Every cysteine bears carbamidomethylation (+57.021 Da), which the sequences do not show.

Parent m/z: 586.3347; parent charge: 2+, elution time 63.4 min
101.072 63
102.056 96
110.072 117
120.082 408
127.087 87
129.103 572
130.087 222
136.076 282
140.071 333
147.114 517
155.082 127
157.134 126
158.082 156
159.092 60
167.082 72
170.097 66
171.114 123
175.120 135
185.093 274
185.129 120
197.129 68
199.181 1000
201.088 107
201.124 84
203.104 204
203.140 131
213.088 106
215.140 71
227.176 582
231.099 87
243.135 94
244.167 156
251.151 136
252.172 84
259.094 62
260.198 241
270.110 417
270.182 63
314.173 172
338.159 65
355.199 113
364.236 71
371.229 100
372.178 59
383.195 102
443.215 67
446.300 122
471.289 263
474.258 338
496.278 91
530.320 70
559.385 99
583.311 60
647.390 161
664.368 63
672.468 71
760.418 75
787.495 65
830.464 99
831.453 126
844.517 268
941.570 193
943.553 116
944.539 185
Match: ETPGDILSVLK
Confidence: 99%
Not ruled out: nothing close
Calculated mass: 1170.6496 Da
Cleavages seen: 8 of 10
Protein match: IQ motif containing GTPase activating protein 2 (IQGAP2, F6V6L8)
Position in protein: 550-560
Matched peaks: 129.103: y1-H2O, 147.114: y1, 270.110: int. PGD, 844.517: y8, 471.289: y9^2+, 260.198: y2, 130.087: y1-NH3, 203.104: a2, 941.570: y9, 446.300: y4, 213.088: b2-H2O, 383.195: int. PGDI, 559.385: y5, 102.056: a1, 496.278: int. PGDIL, 231.099: b2, 672.468: y6, 787.495: y7, 583.311: int. PGDILS

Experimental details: The origin of the sample is Equus caballus. Synovial fluid from horses with varying osteoarthritis severity was analysed by label-free proteomics, both native and after ProteoMiner depletion. The study aims to find protein markers that stratify osteoarthritis severity. Sample conditions: material: synovial fluid; extract: ProteoMiner depleted. Peptides were generated by digestion with trypsin. What were the spectra measured on? Q Exactive.